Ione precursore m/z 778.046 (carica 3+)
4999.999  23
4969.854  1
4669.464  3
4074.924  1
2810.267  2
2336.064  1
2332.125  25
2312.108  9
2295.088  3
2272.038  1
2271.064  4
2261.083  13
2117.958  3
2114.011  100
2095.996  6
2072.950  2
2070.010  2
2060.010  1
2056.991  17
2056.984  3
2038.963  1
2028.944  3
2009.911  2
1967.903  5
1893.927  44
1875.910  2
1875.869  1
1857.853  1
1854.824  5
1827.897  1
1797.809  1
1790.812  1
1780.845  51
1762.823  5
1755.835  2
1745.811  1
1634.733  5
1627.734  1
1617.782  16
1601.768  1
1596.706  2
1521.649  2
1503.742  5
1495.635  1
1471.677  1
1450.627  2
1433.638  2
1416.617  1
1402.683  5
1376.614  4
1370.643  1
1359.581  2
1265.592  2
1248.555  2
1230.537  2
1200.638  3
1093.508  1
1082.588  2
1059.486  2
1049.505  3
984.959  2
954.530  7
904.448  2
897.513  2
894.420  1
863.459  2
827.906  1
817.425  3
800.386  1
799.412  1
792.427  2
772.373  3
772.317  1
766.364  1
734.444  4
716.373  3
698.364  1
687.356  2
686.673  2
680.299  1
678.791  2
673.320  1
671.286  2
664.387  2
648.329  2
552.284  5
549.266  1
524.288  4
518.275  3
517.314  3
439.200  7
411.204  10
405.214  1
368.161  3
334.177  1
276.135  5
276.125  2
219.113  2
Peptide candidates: {"AFGYIYNTSDDRHQFWAIK": "secure"}
PTMs: none
Chemical formula: C109H150N28O30
Matched intensity: 68%
Bond coverage: 13 of 18
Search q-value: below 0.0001
Residues whose order the peaks leave open: S9-D10, D11-Q14, W16-A17
Marked peaks: 219.113 -> b2 | 276.135 -> b3 | 334.177 -> int(GYI) | 368.161 -> int(FGY) | 411.204 -> a4 | 439.200 -> b4 | 517.314 -> y4 | 518.275 -> int(FWAI) | 524.288 -> a5 | 552.284 -> b5 | 664.387 -> y5 | 772.373 -> p-NH3 3+ | 800.386 -> y13-H2O 2+ | 1093.508 -> b18 2+ | 1200.638 -> y9 | 1402.683 -> y11 | 1503.742 -> y12 | 1617.782 -> y13 | 1762.823 -> y14-H2O | 1780.845 -> y14 | 1797.809 -> b15-H2O | 1875.910 -> y15-H2O | 1893.927 -> y15 | 2038.963 -> y16-H2O | 2056.991 -> y16 | 2072.950 -> b17 | 2095.996 -> y17-H2O | 2114.011 -> y17 | 2261.083 -> y18 | 2332.125 -> p

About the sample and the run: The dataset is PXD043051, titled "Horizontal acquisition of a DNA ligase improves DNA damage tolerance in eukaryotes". Taxonomy: Adineta vaga. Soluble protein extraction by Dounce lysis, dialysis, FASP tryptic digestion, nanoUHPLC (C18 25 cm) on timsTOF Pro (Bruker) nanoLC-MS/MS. Sample details: material: whole animal soluble protein extract. Protease used: trypsin. Measured on timsTOF Pro.